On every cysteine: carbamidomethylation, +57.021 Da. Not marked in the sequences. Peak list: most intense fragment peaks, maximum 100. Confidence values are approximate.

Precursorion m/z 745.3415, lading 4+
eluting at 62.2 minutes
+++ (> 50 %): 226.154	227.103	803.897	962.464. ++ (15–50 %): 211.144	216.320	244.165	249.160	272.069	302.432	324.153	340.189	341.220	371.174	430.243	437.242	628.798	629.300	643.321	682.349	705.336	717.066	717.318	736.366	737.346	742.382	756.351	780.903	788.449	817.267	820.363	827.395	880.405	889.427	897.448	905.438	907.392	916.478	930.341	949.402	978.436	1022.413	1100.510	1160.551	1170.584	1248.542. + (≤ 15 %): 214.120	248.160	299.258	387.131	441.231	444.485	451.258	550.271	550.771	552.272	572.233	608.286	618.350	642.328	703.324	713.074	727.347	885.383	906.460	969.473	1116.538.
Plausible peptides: {"LPECEADDGCPKPPEIAHGYVEH[Oxidation]SVR": "35%"}
Identified fragments:
- 211.14: b2
- 324.15: PPE internal
- 340.19: b3
- 387.13: PEC internal
- 437.24: PPEI internal
- 550.27: y9(2+)
- 550.77: y9(2+) iso1
- 642.33: y11(2+)
- 643.32: y5
- 717.07: y25(4+)
- 717.32: y25(4+) iso1
- 742.38: y6
- 803.90: y14(2+)
- 880.41: y23(3+)
- 905.44: y7
- 916.48: y16(2+)
- 930.34: b8
- 962.46: y8
- 1170.58: y10

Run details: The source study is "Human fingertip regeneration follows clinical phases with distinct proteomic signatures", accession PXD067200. The sample originates from Homo sapiens. Experimental condition: material: wound fluid; clinical group: fingertip amputation wound; treatment: silicone finger cap. The sample was digested using trypsin. Which instrument? Q Exactive HF.